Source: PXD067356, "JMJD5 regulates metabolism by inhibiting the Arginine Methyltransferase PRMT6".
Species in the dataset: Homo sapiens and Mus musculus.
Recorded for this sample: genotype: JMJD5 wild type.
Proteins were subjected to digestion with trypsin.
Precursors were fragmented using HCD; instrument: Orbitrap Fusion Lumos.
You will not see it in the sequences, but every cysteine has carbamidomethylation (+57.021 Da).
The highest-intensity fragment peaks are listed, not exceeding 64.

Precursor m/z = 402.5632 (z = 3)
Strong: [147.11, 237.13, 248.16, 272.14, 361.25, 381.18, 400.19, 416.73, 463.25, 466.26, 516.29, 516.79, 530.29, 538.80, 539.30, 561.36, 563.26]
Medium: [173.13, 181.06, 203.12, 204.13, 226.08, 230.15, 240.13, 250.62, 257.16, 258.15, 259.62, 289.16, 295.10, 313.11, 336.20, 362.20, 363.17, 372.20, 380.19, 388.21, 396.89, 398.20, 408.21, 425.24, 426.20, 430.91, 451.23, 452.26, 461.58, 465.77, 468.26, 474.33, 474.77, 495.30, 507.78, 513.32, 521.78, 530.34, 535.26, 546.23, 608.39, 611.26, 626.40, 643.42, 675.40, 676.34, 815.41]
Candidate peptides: {"RDQYLRVQK": 0.99}
Molecular formula: C52H88N18O15; Precursor error: +0.1 ppm; Bonds covered: 7 of 8; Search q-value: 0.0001; Order not fixed by the main ion series: R1-D2
Annotation: 147.11 (y1), 530.34 (y4), 643.42 (y5), 272.14 (b2), 400.19 (b3), 563.26 (b4), 676.34 (b5), 416.73 (b6²⁺), 466.26 (b7²⁺), 530.29 (b8²⁺), 258.15 (y2-NH3), 513.32 (y4-NH3), 257.16 (y4-NH3²⁺), 626.40 (y5-NH3), 516.29 (y8-H2O²⁺), 546.23 (b4-NH3), 815.41 (b6-NH3), 408.21 (b6-NH3²⁺), 521.78 (b8-NH3²⁺), 372.20 (a3), 535.26 (a4), 396.89 (p-NH3³⁺)